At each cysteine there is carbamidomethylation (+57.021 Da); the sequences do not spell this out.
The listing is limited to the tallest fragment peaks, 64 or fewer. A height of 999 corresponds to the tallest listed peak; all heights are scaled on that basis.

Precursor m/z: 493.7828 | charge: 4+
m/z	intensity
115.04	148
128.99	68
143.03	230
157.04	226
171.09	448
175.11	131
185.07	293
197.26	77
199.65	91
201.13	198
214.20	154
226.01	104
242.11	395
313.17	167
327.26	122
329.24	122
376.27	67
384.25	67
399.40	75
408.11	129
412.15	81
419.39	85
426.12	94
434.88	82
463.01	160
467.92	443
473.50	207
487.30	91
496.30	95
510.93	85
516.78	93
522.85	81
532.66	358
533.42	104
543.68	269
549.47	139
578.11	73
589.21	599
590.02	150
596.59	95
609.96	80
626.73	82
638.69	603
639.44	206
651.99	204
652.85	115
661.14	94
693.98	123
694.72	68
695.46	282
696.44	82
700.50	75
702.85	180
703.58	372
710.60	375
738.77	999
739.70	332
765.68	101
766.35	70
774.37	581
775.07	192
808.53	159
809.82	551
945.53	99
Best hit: LGALAAAEVIEHIGARPQR, probability 0.99
Mods: none; Monoisotopic mass: 1971.1014 Da; Matched intensity: 48%; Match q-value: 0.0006; Taxon: Methylorubrum extorquens; Precursor neutral mass: 1971.102 Da; Residues the ladder does not order: L1-G2, H12-Q18
Peak assignments: 175.11 is y1 +R, 467.92 is y8²⁺, 532.66 is y9²⁺ +E, 589.21 is y10²⁺ +I, 638.69 is y11²⁺ +V, 702.85 is y12²⁺ +E, 738.77 is y13²⁺ +A, 774.37 is y14²⁺ +A, 809.82 is y15²⁺ +A, 171.09 is b2 +LG, 242.11 is b3 +A, 157.04 is y1-H2O, 143.03 is a2, 214.20 is a3, 327.26 is a4, 426.12 is b5 or y11³⁺

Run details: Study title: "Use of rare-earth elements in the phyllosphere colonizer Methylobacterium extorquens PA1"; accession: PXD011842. Origin (species): Methylorubrum extorquens PA1. Conditions of this sample: strain: PA1; material: bacterial cells. Digestion protease: trypsin. Which instrument and fragmentation? Orbitrap Fusion and HCD. Fragment tolerance: 0.5 m/z.